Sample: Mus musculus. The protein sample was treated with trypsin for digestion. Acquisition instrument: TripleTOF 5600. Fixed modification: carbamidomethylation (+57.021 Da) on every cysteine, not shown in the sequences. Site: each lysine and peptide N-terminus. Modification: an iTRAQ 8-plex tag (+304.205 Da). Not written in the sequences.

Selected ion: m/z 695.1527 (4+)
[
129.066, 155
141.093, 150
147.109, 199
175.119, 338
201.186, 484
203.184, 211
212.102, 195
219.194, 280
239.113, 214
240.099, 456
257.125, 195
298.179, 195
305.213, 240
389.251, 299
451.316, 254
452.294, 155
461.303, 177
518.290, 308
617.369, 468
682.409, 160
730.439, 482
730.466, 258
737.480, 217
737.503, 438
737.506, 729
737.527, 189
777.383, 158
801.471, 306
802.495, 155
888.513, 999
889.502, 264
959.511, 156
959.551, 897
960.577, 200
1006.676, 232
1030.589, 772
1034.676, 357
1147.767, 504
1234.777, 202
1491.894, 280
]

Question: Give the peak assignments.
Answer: 175.119 is y1 +R; 389.251 is y3 +TI; 518.290 is y4 +E; 617.369 is y5 +V; 730.439 is y6 +L; 801.471 is y7 +A; 888.513 is y8 +S; 959.551 is y9 +A; 1030.589 is y10 +A; 737.506 is b1 +K; 461.303 is b3++ +PS; 1034.676 is b4 +L; 1147.767 is b5 +L; 1234.777 is b6 +S; 1491.894 is b8 +EQ; 452.294 is b3-H2O++; 257.125 is internal QQ; 305.213 is tag ion

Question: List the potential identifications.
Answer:
  KPSLLSEQQQAASALVETIR, 0.99

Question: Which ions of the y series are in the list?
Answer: y1, y3, y4, y5, y6, y7, y8, y9 and y10.